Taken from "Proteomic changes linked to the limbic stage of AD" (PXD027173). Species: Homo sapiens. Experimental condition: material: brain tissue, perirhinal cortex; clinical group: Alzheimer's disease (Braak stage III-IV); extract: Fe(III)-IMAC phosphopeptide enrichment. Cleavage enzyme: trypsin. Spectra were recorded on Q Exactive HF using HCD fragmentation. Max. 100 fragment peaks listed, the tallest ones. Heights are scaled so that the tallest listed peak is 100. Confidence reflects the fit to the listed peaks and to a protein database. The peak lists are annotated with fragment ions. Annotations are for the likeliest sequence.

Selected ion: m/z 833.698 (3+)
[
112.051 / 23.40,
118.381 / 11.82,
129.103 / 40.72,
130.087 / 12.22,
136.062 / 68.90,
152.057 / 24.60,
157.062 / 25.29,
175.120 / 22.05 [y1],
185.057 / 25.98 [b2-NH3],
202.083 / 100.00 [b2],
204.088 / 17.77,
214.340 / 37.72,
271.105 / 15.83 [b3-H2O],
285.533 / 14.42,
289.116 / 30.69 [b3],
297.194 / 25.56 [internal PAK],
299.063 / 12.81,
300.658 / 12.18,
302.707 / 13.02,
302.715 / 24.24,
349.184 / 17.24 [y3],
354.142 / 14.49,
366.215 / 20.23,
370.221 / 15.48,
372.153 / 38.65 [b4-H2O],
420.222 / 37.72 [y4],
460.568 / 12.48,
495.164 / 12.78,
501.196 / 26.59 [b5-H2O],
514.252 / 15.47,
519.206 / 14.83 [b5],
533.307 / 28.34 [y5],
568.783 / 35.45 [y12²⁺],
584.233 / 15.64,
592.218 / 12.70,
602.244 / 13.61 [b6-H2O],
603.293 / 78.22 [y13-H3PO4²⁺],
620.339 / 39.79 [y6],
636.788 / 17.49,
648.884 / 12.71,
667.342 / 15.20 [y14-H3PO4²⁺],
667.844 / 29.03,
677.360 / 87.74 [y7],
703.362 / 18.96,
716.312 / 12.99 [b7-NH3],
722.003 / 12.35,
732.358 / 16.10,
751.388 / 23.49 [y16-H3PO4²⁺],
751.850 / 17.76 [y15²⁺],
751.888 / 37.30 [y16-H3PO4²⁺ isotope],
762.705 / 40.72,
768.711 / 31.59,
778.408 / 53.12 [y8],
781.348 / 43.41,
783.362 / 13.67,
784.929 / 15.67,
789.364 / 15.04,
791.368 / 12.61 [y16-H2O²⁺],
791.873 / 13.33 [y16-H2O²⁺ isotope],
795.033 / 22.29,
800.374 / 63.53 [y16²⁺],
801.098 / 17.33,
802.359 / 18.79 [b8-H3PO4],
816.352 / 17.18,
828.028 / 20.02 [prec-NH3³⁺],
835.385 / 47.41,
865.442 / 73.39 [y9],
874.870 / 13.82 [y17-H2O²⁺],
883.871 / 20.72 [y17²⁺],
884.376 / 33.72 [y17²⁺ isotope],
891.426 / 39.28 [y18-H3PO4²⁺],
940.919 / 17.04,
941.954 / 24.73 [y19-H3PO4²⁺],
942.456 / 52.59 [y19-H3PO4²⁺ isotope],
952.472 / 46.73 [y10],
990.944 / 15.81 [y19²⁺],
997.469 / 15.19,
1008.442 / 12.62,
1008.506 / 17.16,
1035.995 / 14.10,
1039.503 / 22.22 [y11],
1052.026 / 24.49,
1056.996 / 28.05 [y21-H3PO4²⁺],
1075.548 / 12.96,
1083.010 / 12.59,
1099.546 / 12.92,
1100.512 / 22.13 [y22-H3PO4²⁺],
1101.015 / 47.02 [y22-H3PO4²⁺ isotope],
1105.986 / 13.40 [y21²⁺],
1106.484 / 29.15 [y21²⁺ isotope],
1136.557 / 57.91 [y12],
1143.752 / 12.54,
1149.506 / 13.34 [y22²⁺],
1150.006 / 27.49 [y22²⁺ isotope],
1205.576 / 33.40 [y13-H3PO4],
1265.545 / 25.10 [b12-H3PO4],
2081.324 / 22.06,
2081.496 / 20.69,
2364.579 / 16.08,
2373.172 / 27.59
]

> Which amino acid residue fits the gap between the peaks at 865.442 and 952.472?
The match is serine (S): gap 87.030, residue mass 87.032.

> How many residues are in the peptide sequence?
The peptide is 24 residues long.

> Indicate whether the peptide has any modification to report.
Yes, the following: phosphorylation on S8 and phosphorylation on S12.

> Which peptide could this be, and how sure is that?
SNSTETLS(ph)PAKS(ph)PSSSTGSIASSR
How sure: very high
Could also be: nothing close

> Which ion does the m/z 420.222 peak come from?
The signal at m/z 420.222 is annotated y4: the last 4 residues (ASSR), charge 1+.

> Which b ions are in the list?
b2, b3 and b5.

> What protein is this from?
Disintegrin and metalloproteinase domain-containing protein 22 (ADAM22, Q9P0K1), residues 855 to 878.

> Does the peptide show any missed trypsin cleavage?
The peptide has 1, after K11.